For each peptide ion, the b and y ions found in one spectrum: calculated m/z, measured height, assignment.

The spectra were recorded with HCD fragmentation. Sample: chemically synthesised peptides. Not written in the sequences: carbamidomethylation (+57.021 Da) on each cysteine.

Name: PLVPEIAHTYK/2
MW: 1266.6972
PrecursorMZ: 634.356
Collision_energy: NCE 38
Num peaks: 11
147.113 41 y1
211.144 100 b2
310.176 7 y2
310.213 17 b3
411.224 6 y3
479.753 7 y8^2
548.283 22 y4
619.320 5 y5
732.404 9 y6
861.446 6 y7
958.499 28 y8

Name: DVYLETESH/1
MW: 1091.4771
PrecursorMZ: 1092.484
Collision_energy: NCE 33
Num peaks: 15
156.077 71 y1
215.103 25 b2
243.109 75 y2
372.151 23 y3
378.166 100 b3
473.199 52 y4
491.250 30 b4
602.242 28 y5
620.293 16 b5
715.326 16 y6
721.340 8 b6
850.383 2 b7
878.389 10 y7
937.415 2 b8
977.457 2 y8

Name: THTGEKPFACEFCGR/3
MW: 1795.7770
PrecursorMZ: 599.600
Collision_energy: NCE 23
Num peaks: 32
175.119 1 y1
232.140 1 y2
239.114 60 b2
270.123 1 y4^2
340.162 11 b3
376.190 1 b7^2
392.171 2 y3
397.183 1 b4
414.660 2 y6^2
449.725 3 b8^2
450.179 1 y7^2
485.243 5 b9^2
526.226 2 b5
539.240 5 y4
565.258 3 b10^2
572.239 8 y9^2
629.780 4 b11^2
636.287 4 y10^2
654.321 2 b6
668.282 4 y5
700.808 2 y11^2
703.314 1 b12^2
729.319 23 y12^2
779.842 100 y13^2
783.329 1 b13^2
811.840 1 b14^2
828.313 5 y6
898.442 1 b8
899.350 3 y7
969.479 1 b9
1046.418 1 y8
1143.471 6 y9